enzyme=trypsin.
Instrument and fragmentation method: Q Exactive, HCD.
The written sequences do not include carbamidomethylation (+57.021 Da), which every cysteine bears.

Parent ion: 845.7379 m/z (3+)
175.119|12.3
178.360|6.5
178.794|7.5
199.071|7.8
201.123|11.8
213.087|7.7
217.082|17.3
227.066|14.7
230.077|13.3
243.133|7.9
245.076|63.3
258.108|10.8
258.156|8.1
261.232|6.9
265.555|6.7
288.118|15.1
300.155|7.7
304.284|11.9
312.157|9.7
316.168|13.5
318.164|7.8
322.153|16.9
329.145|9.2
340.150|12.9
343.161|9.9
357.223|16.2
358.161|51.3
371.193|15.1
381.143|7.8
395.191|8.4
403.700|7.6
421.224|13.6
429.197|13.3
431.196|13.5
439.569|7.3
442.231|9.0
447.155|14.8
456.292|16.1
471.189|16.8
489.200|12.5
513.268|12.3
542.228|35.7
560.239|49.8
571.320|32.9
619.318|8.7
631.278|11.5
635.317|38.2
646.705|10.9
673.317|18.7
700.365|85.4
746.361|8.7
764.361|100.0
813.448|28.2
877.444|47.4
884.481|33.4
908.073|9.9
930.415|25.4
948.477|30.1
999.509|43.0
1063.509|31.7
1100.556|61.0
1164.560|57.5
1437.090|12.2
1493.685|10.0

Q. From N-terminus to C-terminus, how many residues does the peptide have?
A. Number of residues: 23.

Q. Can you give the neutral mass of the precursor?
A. M = (m/z − 1.00728) × 3 = 2534.192 Da.

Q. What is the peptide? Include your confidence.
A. EDIMALADAIDNVTDAIEDVVM[+15.9949]R
Est. probability: 0.99

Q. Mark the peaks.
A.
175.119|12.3 y1
178.360|6.5 n/a
178.794|7.5 n/a
199.071|7.8 n/a
201.123|11.8 int VT
213.087|7.7 n/a
217.082|17.3 a2
227.066|14.7 b2-18
230.077|13.3 int DN
243.133|7.9 int IE
245.076|63.3 b2
258.108|10.8 int ADA
258.156|8.1 y2-64
261.232|6.9 n/a
265.555|6.7 n/a
288.118|15.1 int TDA
300.155|7.7 int LAD
304.284|11.9 n/a
312.157|9.7 n/a
316.168|13.5 int IMA
318.164|7.8 y5(2+)
322.153|16.9 y2
329.145|9.2 int DNV
340.150|12.9 b3-18
343.161|9.9 int IDN
357.223|16.2 y3-64
358.161|51.3 b3
371.193|15.1 int ALAD
381.143|7.8 n/a
395.191|8.4 n/a
403.700|7.6 n/a
421.224|13.6 y3
429.197|13.3 int DAIE
431.196|13.5 int DIMA
439.569|7.3 n/a
442.231|9.0 int IDNV
447.155|14.8 n/a
456.292|16.1 y4-64
471.189|16.8 b4-18
489.200|12.5 b4
513.268|12.3 n/a
542.228|35.7 b5-18
560.239|49.8 b5
571.320|32.9 y5-64
619.318|8.7 n/a
631.278|11.5 n/a
635.317|38.2 y5
646.705|10.9 n/a
673.317|18.7 b6
700.365|85.4 y6-64
746.361|8.7 n/a
764.361|100.0 y6
813.448|28.2 y7-64
877.444|47.4 y7
884.481|33.4 y8-64
908.073|9.9 n/a
930.415|25.4 b9
948.477|30.1 y8
999.509|43.0 y9-64
1063.509|31.7 y9
1100.556|61.0 y10-64
1164.560|57.5 y10
1437.090|12.2 n/a
1493.685|10.0 n/a

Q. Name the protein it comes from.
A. Phosphate transport regulator (Cthe_3001, A3DJR8, Acetivibrio thermocellus), residues 75 to 97.